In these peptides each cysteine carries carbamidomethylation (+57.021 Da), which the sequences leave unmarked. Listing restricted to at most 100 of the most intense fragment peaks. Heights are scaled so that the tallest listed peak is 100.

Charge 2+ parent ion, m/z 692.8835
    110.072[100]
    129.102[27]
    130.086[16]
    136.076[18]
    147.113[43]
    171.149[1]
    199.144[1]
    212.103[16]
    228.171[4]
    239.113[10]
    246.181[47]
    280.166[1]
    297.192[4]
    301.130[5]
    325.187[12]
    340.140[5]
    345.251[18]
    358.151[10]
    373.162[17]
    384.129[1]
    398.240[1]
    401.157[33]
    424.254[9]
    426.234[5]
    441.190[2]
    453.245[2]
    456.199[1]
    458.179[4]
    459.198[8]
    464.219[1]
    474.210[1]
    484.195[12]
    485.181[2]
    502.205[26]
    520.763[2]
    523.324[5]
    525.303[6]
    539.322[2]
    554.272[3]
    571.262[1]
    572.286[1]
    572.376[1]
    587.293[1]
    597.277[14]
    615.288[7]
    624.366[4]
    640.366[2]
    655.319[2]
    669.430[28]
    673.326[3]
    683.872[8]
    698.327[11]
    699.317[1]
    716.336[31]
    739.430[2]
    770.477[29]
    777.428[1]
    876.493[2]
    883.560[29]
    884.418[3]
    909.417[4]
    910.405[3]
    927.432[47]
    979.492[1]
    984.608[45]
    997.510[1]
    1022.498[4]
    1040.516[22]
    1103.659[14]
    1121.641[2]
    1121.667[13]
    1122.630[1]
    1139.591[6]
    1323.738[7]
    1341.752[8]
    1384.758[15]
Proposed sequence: (carb)-GYHTITPNIVVK
Confidence in the match: 85%
Alternative assignments: something unlisted (15%)
Modified residues: carbamylation on the N-terminus
Precursor error: +1.0 ppm
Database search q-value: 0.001
Organism: Nitrososphaera viennensis
Order taken from the database: G1-Y2
Ions assigned:
| m/z | ion |
|---|---|
| 147.113 | y1 +K |
| 246.181 | y2 +V |
| 345.251 | y3 +V |
| 572.376 | y5 +NI |
| 669.430 | y6 +P |
| 770.477 | y7 +T |
| 883.560 | y8 +I |
| 984.608 | y9 +T |
| 1121.667 | y10 +H |
| 401.157 | b3 +(carb)-GYH |
| 502.205 | b4 +T |
| 615.288 | b5 +I |
| 716.336 | b6 +T |
| 927.432 | b8 +PN |
| 464.219 | b8++ |
| 1040.516 | b9 +I |
| 520.763 | b9++ |
| 1139.591 | b10 +V |
| 129.102 | y1-H2O |
| 130.086 | y1-NH3 |
| 228.171 | y2-H2O |
| 1103.659 | y10-H2O |
| 484.195 | b4-H2O |
| 597.277 | b5-H2O |
| 698.327 | b6-H2O |
| 909.417 | b8-H2O |
| 910.405 | b8-NH3 |
| 1022.498 | b9-H2O |
| 373.162 | a3 |
| 474.210 | a4 |
| 587.293 | a5 |
| 683.872 | precursor-H2O++ |
| 1384.758 | precursor |
| 171.149 | internal-VV-CO |
| 199.144 | internal-VV |
| 212.103 | internal-PN |
| 239.113 | internal-HT |
| 301.130 | internal-YH |
| 325.187 | internal-PNI |
| 424.254 | internal-PNIV |
| 426.234 | internal-ITPN |
| 453.245 | internal-HTIT |
| 523.324 | internal-PNIVV |
| 110.072 | Imm-H |
| 136.076 | Imm-Y |

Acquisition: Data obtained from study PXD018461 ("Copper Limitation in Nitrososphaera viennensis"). Species of origin: Nitrososphaera viennensis EN76. Sample details: strain: EN76; material: cells; treatment: copper limitation (TETA chelator); time: 13 days; extract: TRIzol protein extract. Digestion: trypsin. The data come from Q Exactive Plus. Peaks come from MaxQuant's processed lists, in which most multiply charged fragments are given as 1+.